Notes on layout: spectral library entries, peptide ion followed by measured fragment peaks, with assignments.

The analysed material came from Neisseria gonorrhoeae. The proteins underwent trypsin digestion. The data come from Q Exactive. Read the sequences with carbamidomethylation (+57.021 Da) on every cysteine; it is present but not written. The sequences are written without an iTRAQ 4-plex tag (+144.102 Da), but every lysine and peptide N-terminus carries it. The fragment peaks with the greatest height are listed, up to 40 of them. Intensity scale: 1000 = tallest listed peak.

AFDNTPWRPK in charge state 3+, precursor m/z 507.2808
120.081: 330 (imm(F))
145.109: 337 (cleaved tag)
191.118: 163
216.146: 133 (b1)
229.208: 665
231.215: 1000
291.215: 607 (y1)
375.296: 144
388.268: 759 (y2)
402.248: 120
420.258: 225
423.215: 107
462.232: 426
478.242: 347 (b3)
486.274: 210
527.344: 189 (y3-17)
533.346: 124
551.258: 193
561.302: 120
592.282: 226 (b4)
634.390: 174
644.338: 185 (y9-17(2+))
719.370: 242
790.405: 133
810.485: 105 (y5-17)
827.504: 976 (y5)
928.549: 131 (y6)
949.563: 116
993.586: 140
997.560: 116
1042.595: 318 (y7)
1157.627: 212 (y8)
1227.630: 101
1231.625: 130
1304.672: 157
1371.723: 148
1375.718: 340
1475.810: 113
1515.833: 280
1520.830: 529
Posterior probability: 99%

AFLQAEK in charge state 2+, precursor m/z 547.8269
136.076: 184
145.109: 417 (cleaved tag)
162.091: 132
175.119: 142
188.151: 152 (a1)
216.147: 191 (b1)
219.113: 199
228.183: 80
229.208: 670
233.222: 1000
246.157: 102
263.139: 782
291.134: 208
291.215: 744 (y1)
308.160: 97
363.215: 198 (b2)
392.263: 472
420.257: 146 (y2)
448.305: 80 (a3)
476.300: 124 (b3)
491.297: 206 (y3)
578.364: 306
602.329: 204 (y4-17)
604.364: 84 (b4)
619.353: 112 (y4)
657.408: 82
675.416: 911
732.435: 181 (y5)
742.897: 85
785.462: 102
786.451: 210
818.443: 142
819.445: 442
839.387: 81
879.509: 181 (y6)
948.482: 137
950.544: 223
952.476: 145
1092.596: 134
1094.650: 326 (precursor)
Posterior probability: 99%

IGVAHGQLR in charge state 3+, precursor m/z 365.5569
110.072: 137 (imm(H))
120.081: 18
145.108: 69 (cleaved tag)
158.092: 15 (y1-17)
163.120: 30
172.072: 28
175.119: 41 (y1)
179.064: 45
181.068: 18
185.042: 17
186.087: 21
203.052: 37
227.214: 188
233.222: 200
233.649: 32
240.134: 49
246.194: 52
271.176: 17 (y2-17)
278.902: 55
282.169: 104
291.215: 349
293.160: 19
300.885: 1000
301.884: 27
311.170: 36
315.214: 19 (b2)
328.892: 16
363.136: 28
386.289: 44 (a3)
395.253: 98
414.285: 68 (b3)
466.290: 69
473.283: 106 (y4)
485.321: 32 (b4)
558.336: 32
610.344: 40 (y5)
629.372: 26
708.390: 28
742.480: 28
742.621: 31
Posterior probability: 99%